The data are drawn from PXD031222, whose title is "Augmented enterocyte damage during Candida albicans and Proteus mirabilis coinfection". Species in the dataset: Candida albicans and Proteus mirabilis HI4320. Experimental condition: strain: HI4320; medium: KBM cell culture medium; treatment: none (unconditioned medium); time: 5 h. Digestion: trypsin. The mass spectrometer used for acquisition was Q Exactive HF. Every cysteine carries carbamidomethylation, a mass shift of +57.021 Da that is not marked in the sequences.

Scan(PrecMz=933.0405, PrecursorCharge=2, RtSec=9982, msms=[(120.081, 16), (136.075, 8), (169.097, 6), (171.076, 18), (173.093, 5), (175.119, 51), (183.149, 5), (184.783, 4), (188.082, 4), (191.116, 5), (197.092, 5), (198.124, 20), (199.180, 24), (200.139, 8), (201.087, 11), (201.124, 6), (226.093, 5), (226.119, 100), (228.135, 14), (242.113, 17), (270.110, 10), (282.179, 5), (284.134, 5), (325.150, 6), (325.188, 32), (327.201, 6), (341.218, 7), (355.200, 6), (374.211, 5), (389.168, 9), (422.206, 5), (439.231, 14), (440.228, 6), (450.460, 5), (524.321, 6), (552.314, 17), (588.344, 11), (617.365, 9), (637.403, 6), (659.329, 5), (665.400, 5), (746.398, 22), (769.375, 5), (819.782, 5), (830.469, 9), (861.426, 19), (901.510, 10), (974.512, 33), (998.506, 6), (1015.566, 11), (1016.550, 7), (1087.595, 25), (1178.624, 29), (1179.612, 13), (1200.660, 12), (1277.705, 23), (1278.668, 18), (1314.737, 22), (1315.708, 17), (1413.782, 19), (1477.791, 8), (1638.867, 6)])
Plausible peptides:
1) LIPQVNLLLDETLIDR [high, 99%]
Modifications: none | Chemical formula: C84H145N21O26 | Theoretical neutral mass: 1864.0670 Da | Precursor mass error: -0.3 ppm | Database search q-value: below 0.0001 | Protein match: Chromosome partition protein (mukB, B4ET39) | Location: 879-894 | Residues the ladder does not order: L1-Q4, T12-D15
Fragment annotation:
| m/z | ion |
|---|---|
| 175.119 | y(1) |
| 617.365 | y(5) |
| 746.398 | y(6) |
| 861.426 | y(7) |
| 974.512 | y(8) |
| 1087.595 | y(9) |
| 1200.660 | y(10) |
| 1314.737 | y(11) |
| 1413.782 | y(12) |
| 665.400 | b(6) |
| 199.180 | a(2) |
| 637.403 | a(6) |
| 325.188 | int PQV |
| 327.201 | int VNL |
| 341.218 | int NLL |
| 439.231 | int PQVN |
| 552.314 | int PQVNL |
Looks chimeric with: STAESIVYNALETLAQR, charge 2, m/z 933.48; its peaks: y(3) 374.211, b(4) 389.168, y(5) 588.344, y(7) 830.469, y(8) 901.510, y(13) 1477.791